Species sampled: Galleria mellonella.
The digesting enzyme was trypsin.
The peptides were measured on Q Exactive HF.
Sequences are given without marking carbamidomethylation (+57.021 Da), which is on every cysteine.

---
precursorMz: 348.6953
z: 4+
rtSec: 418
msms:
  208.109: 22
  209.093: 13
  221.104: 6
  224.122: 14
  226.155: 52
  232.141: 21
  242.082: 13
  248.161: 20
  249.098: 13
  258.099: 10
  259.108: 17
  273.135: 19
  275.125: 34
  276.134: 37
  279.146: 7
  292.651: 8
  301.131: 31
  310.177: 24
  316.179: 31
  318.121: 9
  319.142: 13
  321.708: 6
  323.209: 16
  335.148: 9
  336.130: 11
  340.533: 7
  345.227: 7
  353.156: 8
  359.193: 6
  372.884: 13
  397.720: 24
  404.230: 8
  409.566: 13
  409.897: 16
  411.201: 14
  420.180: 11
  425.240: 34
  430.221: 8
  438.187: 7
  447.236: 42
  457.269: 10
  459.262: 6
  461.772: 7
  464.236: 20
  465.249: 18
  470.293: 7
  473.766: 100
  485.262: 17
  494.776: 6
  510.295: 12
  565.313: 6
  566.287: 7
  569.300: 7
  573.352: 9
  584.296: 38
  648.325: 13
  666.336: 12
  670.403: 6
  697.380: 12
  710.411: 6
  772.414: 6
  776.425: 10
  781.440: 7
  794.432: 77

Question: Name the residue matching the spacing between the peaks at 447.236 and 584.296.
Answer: A difference of 137.060 is observed; it matches histidine (H), residue mass 137.059.

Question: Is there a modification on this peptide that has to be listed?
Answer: Modifications to report: none.

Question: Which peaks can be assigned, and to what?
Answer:
310.177: y2
447.236: y3
224.122: y3^2
584.296: y4
292.651: y4^2
697.380: y5
794.432: y6
397.720: y6^2
461.772: y7^2
510.295: y8^2
340.533: y8^3
372.884: y9^3
276.134: b2
566.287: y4-H2O
259.108: b2-NH3
323.209: int PPK
438.187: int HHY
485.262: int PIHH
573.352: int PKPIH
648.325: int PIHHY
670.403: int PPKPIH
710.411: int PKPIHH

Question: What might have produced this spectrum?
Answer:
#1 FQPPKPIHHYK | 99%

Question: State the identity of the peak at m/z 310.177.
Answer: At m/z 310.177: y2, corresponding to the last 2 residues (YK), charge 1+.

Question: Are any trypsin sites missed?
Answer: Missed sites: 0.

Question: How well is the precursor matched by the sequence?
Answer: Theoretical m/z = 348.6950, thus error = +0.8 ppm.